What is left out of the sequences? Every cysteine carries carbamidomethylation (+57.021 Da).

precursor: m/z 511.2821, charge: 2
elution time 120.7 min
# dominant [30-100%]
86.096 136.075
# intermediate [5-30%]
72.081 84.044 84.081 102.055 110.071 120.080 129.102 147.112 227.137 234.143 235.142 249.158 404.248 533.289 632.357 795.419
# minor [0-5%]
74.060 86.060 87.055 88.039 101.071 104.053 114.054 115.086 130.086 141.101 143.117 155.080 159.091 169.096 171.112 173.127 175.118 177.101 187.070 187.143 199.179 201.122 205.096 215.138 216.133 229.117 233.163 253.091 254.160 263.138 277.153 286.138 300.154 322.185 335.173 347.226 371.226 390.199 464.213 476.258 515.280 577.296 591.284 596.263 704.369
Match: [Acetyl]-ALYVEGLSK
Certainty: almost certain
Alternative assignments: none
Modified residues: acetylation on the N-terminus | Molecular formula: C47H76N10O15 | Precursor mass error: +0.5 ppm | Explained intensity: 80% | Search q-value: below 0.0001 | Species: Sparus aurata | Observed mass: 1020.550 Da | Order taken from the database: none
Interpreted peaks:
ion	m/z
y1 +K	147.112
y2 +S	234.143
y3 +L	347.226
y4 +G	404.248
y5 +E	533.289
y6 +V	632.357
y7 +Y	795.419
b1 +[Acetyl]-A	114.054
b2 +L	227.137
b3 +Y	390.199
y1-H2O	129.102
y1-NH3	130.086
y2-H2O	216.133
y5-H2O	515.280
a1	86.060
internal GL-CO	143.117
internal GL	171.112
internal LS-CO	173.127
internal EG	187.070
internal LS	201.122
internal VE	229.117
internal YV-CO	235.142
internal LY-CO	249.158
internal YV	263.138
internal LY	277.153
internal VEG	286.138
internal EGL	300.154
imm. V	72.081
imm. E-H2O	84.044
imm. K-NH3	84.081
imm. L/I	86.096
imm. E	102.055
imm. Y	136.075
Apparently also in the isolation window: TLHDELEIIEGMK (3+), giving b2 215.138, y3 335.173, y4 464.213, y5 577.296, b5 596.263

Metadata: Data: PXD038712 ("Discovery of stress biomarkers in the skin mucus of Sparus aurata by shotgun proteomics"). Species of origin: Sparus aurata. The protein sample was treated with trypsin for digestion. Analysis was carried out on Q Exactive.